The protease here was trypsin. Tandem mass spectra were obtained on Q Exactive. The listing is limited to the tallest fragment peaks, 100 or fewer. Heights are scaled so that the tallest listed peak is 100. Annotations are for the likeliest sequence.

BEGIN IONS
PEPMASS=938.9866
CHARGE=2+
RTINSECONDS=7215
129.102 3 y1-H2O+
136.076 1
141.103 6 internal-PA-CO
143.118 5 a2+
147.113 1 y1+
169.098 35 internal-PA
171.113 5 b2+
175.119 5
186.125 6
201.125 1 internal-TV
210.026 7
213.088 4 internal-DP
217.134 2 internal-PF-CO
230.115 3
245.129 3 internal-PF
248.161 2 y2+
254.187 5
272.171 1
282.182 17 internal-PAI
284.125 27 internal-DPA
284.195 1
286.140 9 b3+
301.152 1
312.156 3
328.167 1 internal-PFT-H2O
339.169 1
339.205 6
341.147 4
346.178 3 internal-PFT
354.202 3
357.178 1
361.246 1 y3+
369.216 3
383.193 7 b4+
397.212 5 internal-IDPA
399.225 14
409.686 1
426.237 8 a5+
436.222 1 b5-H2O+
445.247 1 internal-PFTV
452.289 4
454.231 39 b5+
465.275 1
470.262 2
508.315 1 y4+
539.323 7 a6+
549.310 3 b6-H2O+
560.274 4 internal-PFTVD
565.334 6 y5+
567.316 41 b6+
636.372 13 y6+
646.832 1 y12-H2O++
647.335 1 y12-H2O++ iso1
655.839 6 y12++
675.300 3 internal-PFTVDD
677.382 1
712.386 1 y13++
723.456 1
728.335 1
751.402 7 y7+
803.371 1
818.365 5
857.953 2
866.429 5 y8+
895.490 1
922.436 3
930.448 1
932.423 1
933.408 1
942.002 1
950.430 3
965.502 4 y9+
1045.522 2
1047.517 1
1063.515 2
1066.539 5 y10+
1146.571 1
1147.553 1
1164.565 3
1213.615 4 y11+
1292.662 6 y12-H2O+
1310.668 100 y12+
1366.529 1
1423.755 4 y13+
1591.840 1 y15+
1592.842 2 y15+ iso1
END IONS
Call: GIDPAIPFTVDDAGFLTK (confidence 99%)
Precursor mass error: -1.7 ppm
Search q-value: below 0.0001
Measured neutral mass: 1875.959 Da